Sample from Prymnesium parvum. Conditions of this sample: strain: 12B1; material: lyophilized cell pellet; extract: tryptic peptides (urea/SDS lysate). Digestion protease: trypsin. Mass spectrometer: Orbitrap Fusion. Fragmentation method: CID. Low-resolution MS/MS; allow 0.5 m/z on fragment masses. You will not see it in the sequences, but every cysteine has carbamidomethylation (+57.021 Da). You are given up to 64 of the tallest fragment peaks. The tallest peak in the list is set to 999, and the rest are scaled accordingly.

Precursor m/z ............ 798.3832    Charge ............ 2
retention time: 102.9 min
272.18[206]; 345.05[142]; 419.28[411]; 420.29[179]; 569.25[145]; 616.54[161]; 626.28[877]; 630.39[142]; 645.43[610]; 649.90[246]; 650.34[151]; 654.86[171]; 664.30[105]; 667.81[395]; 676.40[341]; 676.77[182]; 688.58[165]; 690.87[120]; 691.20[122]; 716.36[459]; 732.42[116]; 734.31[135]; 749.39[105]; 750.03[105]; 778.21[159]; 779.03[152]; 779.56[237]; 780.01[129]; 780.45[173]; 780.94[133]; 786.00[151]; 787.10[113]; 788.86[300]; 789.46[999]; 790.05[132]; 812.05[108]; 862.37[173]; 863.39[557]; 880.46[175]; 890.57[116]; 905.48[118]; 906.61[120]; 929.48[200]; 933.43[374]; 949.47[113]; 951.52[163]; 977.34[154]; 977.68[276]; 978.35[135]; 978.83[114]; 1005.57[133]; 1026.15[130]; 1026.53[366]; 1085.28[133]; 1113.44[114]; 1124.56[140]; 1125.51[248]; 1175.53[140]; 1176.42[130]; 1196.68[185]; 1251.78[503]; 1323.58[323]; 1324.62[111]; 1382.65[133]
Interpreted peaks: 345.05 -> b3; 419.28 -> y3; 626.28 -> y10 2+; 645.43 -> y5; 716.36 -> y6; 789.46 -> prec-H2O 2+; 862.37 -> b7-H2O; 863.39 -> y7; 880.46 -> b7; 933.43 -> b8-H2O; 951.52 -> b8; 1026.53 -> y8; 1251.78 -> y10
Candidate: WGTPQYFAPEMLR
Assignment confidence: 0.99
Modified residues: none
Calculated monoisotopic mass: 1594.7602 Da
Error: -5.3 ppm
Intensity explained: 41%
Backbone bonds with an ion: 6 of 12
Taxon: Prymnesium parvum
Neutral mass: 1594.752 Da
Order taken from the database: W1-T3, P4-Q5, P9-E10, M11-R13